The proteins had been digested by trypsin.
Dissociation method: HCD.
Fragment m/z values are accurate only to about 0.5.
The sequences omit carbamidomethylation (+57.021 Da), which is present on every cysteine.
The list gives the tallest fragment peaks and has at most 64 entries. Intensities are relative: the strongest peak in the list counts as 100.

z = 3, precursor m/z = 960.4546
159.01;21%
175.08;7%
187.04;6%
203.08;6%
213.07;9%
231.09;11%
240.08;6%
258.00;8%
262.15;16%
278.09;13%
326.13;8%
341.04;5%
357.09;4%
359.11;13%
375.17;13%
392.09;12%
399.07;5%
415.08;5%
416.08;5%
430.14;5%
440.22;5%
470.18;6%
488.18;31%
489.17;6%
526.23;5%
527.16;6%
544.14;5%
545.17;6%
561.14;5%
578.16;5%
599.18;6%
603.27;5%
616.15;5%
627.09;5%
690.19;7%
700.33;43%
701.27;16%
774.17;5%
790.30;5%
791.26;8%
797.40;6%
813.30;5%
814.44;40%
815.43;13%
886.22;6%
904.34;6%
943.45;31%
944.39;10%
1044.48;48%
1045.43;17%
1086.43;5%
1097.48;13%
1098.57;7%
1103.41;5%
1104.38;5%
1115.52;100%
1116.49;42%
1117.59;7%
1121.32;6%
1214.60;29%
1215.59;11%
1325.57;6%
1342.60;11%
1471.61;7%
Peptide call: YNNWETIEAWTEQVATENPDLISR
Est. probability: 0.99
Modified residues: none
Calculated monoisotopic mass: 2878.3410 Da
Matched intensity: 78%
Cleavages seen: 17 of 23
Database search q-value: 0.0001
Residues the ladder does not order: Y1-N2, E5-A9, W10-T11
Annotation:
m/z 175.08: y(1)
m/z 262.15: y(2)
m/z 375.17: y(3)
m/z 488.18: y(4)
m/z 603.27: y(5)
m/z 700.33: y(6)
m/z 814.44: y(7)
m/z 943.45: y(8)
m/z 1044.48: y(9)
m/z 1115.52: y(10)
m/z 1214.60: y(11)
m/z 1342.60: y(12)
m/z 1471.61: y(13)
m/z 278.09: b(2)
m/z 392.09: b(3)
m/z 578.16: b(4)
m/z 1121.32: b(9)
m/z 357.09: y(3)-H2O
m/z 470.18: y(4)-H2O
m/z 797.40: y(7)-NH3
m/z 1097.48: y(10)-H2O
m/z 561.14: b(4)-NH3
m/z 690.19: b(5)-NH3
m/z 790.30: b(6)-H2O
m/z 791.26: b(6)-NH3
m/z 904.34: b(7)-NH3
m/z 1103.41: b(9)-H2O
m/z 1104.38: b(9)-NH3
m/z 159.01: immonium W
m/z 489.17: y(4) 13C
m/z 701.27: y(6) 13C
m/z 815.43: y(7) 13C
m/z 944.39: y(8) 13C
m/z 1045.43: y(9) 13C
m/z 1116.49: y(10) 13C
m/z 1215.59: y(11) 13C